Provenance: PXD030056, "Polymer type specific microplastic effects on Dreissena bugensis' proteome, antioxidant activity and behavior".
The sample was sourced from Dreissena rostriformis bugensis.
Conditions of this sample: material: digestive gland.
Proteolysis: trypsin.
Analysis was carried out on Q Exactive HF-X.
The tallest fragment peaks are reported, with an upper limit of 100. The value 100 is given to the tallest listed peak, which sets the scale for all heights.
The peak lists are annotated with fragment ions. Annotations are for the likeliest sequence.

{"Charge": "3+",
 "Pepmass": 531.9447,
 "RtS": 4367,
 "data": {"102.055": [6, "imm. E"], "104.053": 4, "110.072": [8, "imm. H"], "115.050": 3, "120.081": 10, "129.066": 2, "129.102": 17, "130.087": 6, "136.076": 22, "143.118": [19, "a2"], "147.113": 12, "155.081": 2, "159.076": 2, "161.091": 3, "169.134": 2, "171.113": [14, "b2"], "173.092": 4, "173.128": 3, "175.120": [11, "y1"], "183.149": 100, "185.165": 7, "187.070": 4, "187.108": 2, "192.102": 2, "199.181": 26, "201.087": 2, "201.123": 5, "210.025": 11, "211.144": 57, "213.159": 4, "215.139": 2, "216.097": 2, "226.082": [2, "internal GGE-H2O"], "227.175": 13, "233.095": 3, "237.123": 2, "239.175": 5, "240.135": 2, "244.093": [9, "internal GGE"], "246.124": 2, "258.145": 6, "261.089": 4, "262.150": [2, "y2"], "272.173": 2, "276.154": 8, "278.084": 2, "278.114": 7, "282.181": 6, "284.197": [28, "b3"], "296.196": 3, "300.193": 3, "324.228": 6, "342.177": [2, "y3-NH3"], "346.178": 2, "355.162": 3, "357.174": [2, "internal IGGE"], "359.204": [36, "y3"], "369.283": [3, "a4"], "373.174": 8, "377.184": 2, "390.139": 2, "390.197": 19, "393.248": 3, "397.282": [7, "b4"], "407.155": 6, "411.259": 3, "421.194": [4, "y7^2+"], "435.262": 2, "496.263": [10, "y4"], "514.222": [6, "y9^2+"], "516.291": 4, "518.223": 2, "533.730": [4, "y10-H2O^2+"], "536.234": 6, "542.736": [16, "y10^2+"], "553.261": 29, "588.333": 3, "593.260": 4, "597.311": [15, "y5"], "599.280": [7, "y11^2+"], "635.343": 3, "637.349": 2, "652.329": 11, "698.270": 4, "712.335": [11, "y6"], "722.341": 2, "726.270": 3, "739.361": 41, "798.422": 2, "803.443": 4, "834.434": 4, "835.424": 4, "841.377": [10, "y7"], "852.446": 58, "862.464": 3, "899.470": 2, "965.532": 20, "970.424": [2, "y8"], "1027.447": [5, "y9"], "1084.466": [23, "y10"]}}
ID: GIILIGGEEDTHPSR
Reliability: 0.99
Calculated monoisotopic mass: 1592.8158 Da | Precursor mass error: -2.2 ppm | Matched intensity: 29% | Protein: PITH domain-containing protein (DPMN_104812, A0A9D4HG31) | Protein positions: 91-105 | Residues the ladder does not order: G1-I2